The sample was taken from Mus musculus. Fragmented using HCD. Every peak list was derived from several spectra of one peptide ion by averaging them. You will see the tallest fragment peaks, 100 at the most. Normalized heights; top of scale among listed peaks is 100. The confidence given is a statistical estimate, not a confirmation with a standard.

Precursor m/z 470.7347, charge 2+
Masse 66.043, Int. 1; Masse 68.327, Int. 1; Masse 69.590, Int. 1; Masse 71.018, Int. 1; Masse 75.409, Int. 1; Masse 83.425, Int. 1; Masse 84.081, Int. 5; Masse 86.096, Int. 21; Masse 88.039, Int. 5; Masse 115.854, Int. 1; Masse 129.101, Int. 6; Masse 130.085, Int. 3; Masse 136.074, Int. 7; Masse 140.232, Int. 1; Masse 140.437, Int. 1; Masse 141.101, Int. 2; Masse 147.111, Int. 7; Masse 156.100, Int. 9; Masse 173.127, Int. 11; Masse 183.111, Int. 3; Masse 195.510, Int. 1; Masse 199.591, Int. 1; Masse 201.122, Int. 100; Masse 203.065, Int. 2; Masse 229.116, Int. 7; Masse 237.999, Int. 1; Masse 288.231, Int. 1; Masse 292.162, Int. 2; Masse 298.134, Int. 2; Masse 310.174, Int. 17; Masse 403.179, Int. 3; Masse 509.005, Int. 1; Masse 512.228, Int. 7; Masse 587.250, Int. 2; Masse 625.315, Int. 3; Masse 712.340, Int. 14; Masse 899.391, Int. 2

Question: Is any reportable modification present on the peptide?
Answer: No modification to report.

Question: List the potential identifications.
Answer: DISLDSYK
How sure: 0.99

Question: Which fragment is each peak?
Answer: 147.11 y1, 310.17 y2, 512.23 y4, 625.32 y5, 712.34 y6, 229.12 b2, 129.10 y1-H2O, 130.09 y1-NH3, 292.16 y2-H2O, 298.13 b3-H2O, 88.04 a1, 201.12 a2, 203.07 DS internal, 403.18 SLDS internal, 84.08 immonium K-NH3, 86.10 immonium L/I, 136.07 immonium Y

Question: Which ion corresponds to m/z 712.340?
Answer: The peak at m/z 712.340 belongs to y6, i.e. the last 6 residues (SLDSYK), charge 1+.

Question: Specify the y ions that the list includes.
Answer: y1, y2, y4, y5 and y6.

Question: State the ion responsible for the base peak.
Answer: The peak at m/z 201.122 comes from a2, that is, the first 2 residues (DI), charge 1+, minus CO.